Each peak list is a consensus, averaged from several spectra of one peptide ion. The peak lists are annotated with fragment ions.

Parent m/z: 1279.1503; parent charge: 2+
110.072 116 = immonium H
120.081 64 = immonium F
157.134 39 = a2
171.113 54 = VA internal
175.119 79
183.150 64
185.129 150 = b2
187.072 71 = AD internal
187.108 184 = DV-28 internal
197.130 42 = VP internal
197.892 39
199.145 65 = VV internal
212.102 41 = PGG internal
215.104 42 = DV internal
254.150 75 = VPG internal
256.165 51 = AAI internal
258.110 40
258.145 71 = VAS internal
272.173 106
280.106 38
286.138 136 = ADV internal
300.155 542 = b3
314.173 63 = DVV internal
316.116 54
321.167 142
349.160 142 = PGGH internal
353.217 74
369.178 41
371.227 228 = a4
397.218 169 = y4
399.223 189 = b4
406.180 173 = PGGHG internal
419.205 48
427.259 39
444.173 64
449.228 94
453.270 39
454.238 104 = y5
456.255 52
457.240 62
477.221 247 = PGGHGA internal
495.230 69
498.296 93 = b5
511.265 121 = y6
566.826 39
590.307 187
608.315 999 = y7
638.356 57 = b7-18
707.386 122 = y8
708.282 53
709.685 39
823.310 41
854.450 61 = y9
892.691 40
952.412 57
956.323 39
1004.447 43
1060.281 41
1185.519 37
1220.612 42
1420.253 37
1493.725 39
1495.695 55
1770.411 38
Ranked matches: {"LADVVASLNADSEYAAIFVPGGHGAL": "90%"}
Modifications: none | Molecular formula: C115H177N29O37 | Explained intensity: 70% | Bond coverage: 10 of 25 | Source protein: Protein/nucleic acid deglycase 1 (hchA, P31658) | Position in protein: 133-158 | Species: Escherichia coli | Residues whose order the peaks leave open: L1-A2, A6-I17, H23-L26

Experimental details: The sample under study is from Escherichia coli. The method of fragmentation was HCD.